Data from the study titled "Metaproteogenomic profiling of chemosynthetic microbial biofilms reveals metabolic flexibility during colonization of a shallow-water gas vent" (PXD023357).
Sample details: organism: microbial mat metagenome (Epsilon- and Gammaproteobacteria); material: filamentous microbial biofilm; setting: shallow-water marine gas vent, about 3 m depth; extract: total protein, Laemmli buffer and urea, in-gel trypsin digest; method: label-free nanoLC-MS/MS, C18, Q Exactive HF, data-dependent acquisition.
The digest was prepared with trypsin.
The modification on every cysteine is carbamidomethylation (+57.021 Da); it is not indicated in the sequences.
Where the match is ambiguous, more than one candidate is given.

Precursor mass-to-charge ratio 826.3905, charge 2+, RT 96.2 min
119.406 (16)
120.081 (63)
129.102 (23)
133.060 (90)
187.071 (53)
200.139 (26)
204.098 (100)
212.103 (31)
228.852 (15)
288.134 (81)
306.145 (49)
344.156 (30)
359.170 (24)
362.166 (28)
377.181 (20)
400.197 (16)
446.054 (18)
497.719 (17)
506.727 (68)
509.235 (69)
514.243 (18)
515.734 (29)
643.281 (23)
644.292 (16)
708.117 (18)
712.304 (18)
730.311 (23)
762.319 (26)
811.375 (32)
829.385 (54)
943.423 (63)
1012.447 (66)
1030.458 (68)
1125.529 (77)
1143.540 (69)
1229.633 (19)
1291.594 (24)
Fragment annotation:
120.081 → imm F
133.060 → y(1)
187.071 → y(2)-NH3
204.098 → y(2)
288.134 → int FGT-H2O
306.145 → int FGT
344.156 → y(4)-H2O
362.166 → y(4)
377.181 → int FGTA
400.197 → b(3)
506.727 → b(9)-H2O^2
509.235 → y(5)
514.243 → b(4)
515.734 → b(9)^2
643.281 → b(5)
712.304 → b(6)-H2O
730.311 → b(6)
811.375 → b(7)-H2O
829.385 → b(7)
943.423 → b(8)
1012.447 → b(9)-H2O
1030.458 → b(9)
1125.529 → b(10)-H2O
1143.540 → b(10)
Leading candidate: VYHNESVNSIFGTAN (prob. 0.99)
Precursor mass error: +1.6 ppm
Share of listed intensity explained: 82%
Observed mass: 1650.766 Da
Order not fixed by the main ion series: V1-H3, G12-T13